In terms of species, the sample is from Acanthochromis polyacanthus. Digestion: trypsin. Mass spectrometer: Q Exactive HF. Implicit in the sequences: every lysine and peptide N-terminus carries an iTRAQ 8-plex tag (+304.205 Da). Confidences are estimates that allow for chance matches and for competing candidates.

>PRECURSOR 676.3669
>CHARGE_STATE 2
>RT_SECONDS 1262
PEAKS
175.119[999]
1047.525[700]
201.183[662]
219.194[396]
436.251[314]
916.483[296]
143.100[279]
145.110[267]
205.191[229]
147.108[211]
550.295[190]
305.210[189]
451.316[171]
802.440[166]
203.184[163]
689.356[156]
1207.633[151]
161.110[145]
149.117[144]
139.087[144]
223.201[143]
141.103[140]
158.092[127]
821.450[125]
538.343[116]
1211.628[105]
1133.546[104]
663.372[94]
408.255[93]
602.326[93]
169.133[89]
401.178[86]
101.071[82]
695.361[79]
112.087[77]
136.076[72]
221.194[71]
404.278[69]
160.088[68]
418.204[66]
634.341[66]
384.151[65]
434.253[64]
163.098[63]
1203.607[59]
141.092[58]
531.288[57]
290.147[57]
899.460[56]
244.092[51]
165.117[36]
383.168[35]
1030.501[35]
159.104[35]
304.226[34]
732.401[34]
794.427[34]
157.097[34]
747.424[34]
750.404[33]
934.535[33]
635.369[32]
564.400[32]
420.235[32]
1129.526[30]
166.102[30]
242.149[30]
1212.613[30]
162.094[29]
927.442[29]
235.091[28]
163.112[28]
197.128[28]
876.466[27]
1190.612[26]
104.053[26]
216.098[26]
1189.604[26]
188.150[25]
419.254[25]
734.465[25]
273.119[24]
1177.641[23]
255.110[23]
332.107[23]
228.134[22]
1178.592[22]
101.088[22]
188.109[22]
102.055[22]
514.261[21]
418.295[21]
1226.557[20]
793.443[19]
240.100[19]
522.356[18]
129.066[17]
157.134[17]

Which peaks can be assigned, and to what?
y1 (175.119); b1 (436.251); y8 (916.483); b2 (550.295); whole tag (305.210); y7 (802.440); y6 (689.356); y1-NH3 (158.092); b5 (821.450); b3 (663.372); a1 (408.255); y5 (602.326); y3-NH3 (401.178); imm. Q (101.071); imm. R-NH3 (112.087); y3 (418.204); y4 (531.288); y2 (290.147); y8-NH3 (899.460); b4-H2O (732.401); b4 (750.404); b6 (934.535); imm. M (104.053); y2-NH3 (273.119); y4-NH3 (514.261)

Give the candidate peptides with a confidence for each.
MNLSAIQDR
Posterior probability: 99%

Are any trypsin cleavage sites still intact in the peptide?
None were missed.

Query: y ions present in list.
y1, y2, y3, y4, y5, y6, y7 and y8.